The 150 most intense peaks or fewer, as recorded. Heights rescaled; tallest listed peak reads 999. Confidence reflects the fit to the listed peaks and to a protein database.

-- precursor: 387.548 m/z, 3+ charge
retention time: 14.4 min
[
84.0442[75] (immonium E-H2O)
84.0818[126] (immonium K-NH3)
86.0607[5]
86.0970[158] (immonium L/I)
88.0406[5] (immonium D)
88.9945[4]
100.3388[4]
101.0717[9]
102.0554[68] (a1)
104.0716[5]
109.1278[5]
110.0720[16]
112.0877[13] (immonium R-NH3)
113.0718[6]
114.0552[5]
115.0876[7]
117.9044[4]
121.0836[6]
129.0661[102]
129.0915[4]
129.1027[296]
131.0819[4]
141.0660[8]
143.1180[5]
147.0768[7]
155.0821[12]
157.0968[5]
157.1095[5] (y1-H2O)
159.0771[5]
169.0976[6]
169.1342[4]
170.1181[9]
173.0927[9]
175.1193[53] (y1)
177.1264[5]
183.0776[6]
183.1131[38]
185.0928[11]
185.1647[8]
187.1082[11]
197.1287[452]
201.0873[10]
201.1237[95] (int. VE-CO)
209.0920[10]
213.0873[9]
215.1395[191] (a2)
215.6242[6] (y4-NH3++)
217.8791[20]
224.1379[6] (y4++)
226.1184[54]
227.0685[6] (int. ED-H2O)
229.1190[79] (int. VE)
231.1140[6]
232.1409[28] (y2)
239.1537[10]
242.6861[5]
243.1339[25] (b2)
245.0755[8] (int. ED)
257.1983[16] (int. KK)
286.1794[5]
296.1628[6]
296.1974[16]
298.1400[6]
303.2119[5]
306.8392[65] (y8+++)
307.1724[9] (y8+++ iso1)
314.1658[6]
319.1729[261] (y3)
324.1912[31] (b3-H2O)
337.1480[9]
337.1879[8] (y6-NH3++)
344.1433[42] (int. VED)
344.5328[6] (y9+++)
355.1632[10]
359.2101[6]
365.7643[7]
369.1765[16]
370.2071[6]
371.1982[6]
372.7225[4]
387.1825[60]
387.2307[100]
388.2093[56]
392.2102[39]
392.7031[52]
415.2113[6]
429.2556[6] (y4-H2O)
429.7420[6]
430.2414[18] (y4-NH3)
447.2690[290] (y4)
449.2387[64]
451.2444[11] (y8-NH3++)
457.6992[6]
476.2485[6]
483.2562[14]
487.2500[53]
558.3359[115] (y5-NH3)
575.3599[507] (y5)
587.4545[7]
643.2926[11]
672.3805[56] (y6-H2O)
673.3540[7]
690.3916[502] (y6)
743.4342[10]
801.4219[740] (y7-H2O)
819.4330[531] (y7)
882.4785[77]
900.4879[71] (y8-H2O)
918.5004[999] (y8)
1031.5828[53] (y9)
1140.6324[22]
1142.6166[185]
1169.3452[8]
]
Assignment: EIVEDKKSGR, near certain, 99%
Mods: none
Matched intensity: 72%
Backbone bonds with an ion: 9 of 9
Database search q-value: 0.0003
Measured neutral mass: 1159.622 Da
Residues the ladder does not order: none

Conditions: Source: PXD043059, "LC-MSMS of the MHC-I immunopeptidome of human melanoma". This sample is of Homo sapiens origin. Experimental condition: extract: MHC class I immunoprecipitated peptides. Sample preparation did not include digestion with a protease. Acquisition instrument: orbitrap.